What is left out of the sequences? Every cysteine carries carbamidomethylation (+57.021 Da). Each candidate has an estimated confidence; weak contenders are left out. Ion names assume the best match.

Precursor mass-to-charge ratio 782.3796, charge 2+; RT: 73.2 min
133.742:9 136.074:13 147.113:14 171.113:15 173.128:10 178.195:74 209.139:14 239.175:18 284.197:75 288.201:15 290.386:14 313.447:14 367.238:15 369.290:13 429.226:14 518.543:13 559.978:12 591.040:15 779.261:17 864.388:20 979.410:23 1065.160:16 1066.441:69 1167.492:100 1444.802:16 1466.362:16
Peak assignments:
147.11	y(1)
171.11	b(2)
284.20	b(3)
864.39	y(7)
979.41	y(8)
1066.44	y(9)
1167.49	y(10)
Match: LGLLTSDADCEIEK
Reliability: confident
PTMs: only the fixed ones
Calculated monoisotopic mass: 1562.7498 Da
Matched intensity: 49%
Cleavages seen: 7 of 13
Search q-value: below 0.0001
From protein: Alpha-catulin (CTNNAL1, Q9UBT7)
Position in protein: 572-585
Precursor neutral mass: 1562.745 Da
Residues whose order the peaks leave open: L1-G2, A8-E13

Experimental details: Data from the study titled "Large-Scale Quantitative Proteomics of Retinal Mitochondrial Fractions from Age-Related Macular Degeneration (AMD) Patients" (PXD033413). The sample was taken from Homo sapiens. Sample conditions: material: retinal pigment epithelium, organelle-enriched fraction; clinical group: early AMD (Minnesota Grading System stage 2). Peptides were generated by digestion with trypsin. Instrument of acquisition: Orbitrap Fusion Lumos.